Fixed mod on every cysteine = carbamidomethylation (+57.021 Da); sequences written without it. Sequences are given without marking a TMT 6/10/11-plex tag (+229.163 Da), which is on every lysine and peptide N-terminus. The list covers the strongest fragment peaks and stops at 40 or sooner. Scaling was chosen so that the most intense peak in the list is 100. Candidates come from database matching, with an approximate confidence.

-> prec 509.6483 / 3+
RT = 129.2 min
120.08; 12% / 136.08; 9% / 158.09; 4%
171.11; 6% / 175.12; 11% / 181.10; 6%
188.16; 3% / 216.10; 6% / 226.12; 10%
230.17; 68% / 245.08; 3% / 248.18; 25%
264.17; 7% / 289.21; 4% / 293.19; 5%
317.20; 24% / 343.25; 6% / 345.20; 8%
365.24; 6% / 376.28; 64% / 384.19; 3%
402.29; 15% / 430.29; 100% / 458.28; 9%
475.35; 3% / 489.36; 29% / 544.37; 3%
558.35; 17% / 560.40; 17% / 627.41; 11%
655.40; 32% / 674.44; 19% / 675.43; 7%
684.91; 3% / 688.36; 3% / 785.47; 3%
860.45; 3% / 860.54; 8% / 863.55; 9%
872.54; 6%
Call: SIPQPTNALK (confidence 99%)
Modified residues: only the fixed ones | Theoretical neutral mass: 1525.9234 Da | Precursor error: -0.2 ppm | Matched intensity: 69% | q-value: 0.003 | From protein: Disheveled-associated activator of morphogenesis 1 (DAAM1, Q9Y4D1) | Protein positions: 602-611 | Species: Homo sapiens | Stretches of unproven order: P3-Q4, P5-T6
Fragment annotation: int TN (216.10), int PQ (226.12), intact tag (230.17), a1 (289.21), b1 (317.20), y1 (376.28), int PTNA (384.19), a2 (402.29), b2 (430.29), y2 (489.36), y3 (560.40), a4 (627.41), b4 (655.40), y4 (674.44), y6 (872.54)

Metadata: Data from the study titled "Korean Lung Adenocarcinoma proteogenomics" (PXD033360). Origin (species): Homo sapiens. The sample: material: lung tissue; clinical group: never-smoker lung adenocarcinoma without EGFR or ALK alteration; extract: tryptic peptides, high-pH reversed-phase fraction, global proteome; fraction: 11. Cleaved with trypsin. Spectra from Q Exactive, fragmentation method HCD.